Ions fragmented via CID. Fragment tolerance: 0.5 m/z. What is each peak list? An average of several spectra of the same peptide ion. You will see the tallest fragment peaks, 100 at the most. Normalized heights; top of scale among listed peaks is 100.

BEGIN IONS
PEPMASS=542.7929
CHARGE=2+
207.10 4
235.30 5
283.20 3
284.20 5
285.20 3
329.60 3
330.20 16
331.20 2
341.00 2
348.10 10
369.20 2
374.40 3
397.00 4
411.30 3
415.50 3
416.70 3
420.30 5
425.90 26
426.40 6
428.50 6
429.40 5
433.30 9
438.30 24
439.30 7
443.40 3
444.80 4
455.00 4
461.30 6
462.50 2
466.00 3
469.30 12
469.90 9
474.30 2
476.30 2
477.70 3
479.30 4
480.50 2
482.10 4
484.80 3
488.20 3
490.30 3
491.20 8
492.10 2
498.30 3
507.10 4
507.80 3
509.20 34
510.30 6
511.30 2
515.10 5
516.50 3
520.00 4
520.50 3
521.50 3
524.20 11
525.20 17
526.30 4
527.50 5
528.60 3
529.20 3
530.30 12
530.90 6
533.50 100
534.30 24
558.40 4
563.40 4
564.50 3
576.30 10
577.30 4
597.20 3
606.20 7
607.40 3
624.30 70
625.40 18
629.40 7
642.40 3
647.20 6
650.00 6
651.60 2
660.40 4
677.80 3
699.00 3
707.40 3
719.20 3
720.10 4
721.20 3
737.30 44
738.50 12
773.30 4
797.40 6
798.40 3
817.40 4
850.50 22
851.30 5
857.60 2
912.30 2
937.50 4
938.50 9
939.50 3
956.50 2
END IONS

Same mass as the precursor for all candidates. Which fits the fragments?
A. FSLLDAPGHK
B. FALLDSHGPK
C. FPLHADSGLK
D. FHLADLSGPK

A, that is, FSLLDAPGHK. The number of matched b and y ions is 18 for A, 9 for B, 7 for C and 5 for D.

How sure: almost certain, 99%
Ion assignments: 207.10 = a2; 284.20 = y2; 330.20 = b3-H2O; 348.10 = b3; 425.90 = y8^2; 433.30 = a4; 438.30 = y4; 439.30 = y4 iso1; 461.30 = b4; 469.30 = y9^2; 509.20 = y5; 510.30 = y5 iso1; 533.50 = precursor-H2O^2; 576.30 = b5; 577.30 = b5 iso1; 624.30 = y6; 625.40 = y6 iso1; 629.40 = b6-H2O; 737.30 = y7; 850.50 = y8; 937.50 = y9; 938.50 = b9; 939.50 = b9 iso1